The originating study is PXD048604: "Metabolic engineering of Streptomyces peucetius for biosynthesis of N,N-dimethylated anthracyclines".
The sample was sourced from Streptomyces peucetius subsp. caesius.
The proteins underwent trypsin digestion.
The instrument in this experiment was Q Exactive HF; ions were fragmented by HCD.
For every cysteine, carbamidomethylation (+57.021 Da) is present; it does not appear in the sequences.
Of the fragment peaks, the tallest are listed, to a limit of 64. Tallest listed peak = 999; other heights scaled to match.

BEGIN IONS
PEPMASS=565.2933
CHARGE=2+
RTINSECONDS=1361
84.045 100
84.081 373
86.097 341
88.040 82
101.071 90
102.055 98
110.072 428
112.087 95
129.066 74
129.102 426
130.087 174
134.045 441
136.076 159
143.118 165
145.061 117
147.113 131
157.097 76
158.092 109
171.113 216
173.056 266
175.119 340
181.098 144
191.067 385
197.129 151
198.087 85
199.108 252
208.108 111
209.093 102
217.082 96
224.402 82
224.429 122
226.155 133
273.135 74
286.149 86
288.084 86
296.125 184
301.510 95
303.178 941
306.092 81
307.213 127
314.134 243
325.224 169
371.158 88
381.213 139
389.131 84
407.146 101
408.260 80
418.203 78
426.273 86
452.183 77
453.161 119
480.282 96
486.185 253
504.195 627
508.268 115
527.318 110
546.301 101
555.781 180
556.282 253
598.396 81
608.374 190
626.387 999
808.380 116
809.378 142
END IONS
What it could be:
* KPVTTVPTDGD 99%
Monoisotopic mass: 1128.5663 Da; Mass error: +5.1 ppm; Intensity explained: 45%; Cleavages seen: 9 of 10; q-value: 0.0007; Protein match: M28 family metallopeptidase (OGH68_17675, A0ABY6IKY1); Residues: 483-493; Cleavage: one end was not made by the enzyme
Labelled peaks: immonium K-17 = 84.081, immonium D = 88.040, y_1 = 134.045, y_2-18 = 173.056, y_2 = 191.067, b_2 = 226.155, y_3-18 = 288.084, int. PTD-18 = 296.125, y_3 = 306.092, b_3-18 = 307.213, int. PTD = 314.134, b_3 = 325.224, int. PTDG = 371.158, y_4-18 = 389.131, y_4 = 407.146, b_4-18 = 408.260, b_4 = 426.273, y_5-18 = 486.185, y_5 = 504.195, b_5 = 527.318, prec-18^2 = 556.282, a_6 = 598.396, b_6-18 = 608.374, b_6 = 626.387